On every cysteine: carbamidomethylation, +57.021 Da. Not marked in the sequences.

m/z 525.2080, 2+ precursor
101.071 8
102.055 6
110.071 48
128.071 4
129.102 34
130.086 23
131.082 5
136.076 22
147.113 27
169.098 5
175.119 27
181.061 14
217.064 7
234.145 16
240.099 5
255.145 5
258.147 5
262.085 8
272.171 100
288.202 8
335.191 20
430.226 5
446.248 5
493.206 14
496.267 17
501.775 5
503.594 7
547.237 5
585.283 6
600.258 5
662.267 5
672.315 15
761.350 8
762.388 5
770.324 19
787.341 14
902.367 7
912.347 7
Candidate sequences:
* M[Oxidation]DDSSYTSK (secure)
PTMs: oxidation on M1 | Elemental formula: C41H64N10O20S | Monoisotopic mass: 1048.4019 Da | Mass error: -0.4 ppm | Share of listed intensity explained: 36% | Bonds covered: 7 of 8 | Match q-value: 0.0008 | Measured neutral mass: 1048.401 Da | Order not fixed by the main ion series: S5-Y6
Interpreted peaks: 129.102 y1-H2O | 147.113 y1 | 130.086 y1-NH3 | 136.076 immonium Y | 335.191 y3 | 234.145 y2 | 672.315 y6 | 493.206 precursor-CH4SO^2+ | 787.341 y7 | 902.367 y8 | 585.283 y5

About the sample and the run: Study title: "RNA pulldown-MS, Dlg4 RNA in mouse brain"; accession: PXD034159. This one is from Mus musculus. Sample details: material: brain lysate; extract: RNA pulldown eluate (biotin elution). The protease used was trypsin. Spectrometer: Q Exactive HF.